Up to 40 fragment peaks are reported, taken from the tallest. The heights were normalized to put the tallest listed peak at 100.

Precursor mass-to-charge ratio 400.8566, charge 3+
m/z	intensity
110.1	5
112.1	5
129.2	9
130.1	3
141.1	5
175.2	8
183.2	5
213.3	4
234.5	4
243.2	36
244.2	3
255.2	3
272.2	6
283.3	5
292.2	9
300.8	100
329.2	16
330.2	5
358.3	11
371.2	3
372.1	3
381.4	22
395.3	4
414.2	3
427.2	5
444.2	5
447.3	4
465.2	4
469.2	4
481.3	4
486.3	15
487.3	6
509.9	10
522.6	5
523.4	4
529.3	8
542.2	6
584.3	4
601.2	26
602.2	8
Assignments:
y1 +R 175.2
y5 601.2
b3 +(+42.01)-MPT 372.1
b5^2 +LD 300.8
a2 243.2
y5 M+1 602.2
Proposed sequence: (+42.01)-MPTLDAPEER
Confidence: 35%
Lower-ranked matches: something else (prob. 65%)
Measured neutral mass: 1199.548 Da

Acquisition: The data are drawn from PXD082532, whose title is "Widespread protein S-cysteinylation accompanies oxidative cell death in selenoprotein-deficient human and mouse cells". Species listed for the study: Homo sapiens and Mus musculus. Sample conditions: extract: in-gel tryptic digest. The peptides result from digestion with trypsin. MS/MS on Orbitrap Fusion Lumos, fragmentation by HCD. Fragment tolerance: 0.5 m/z.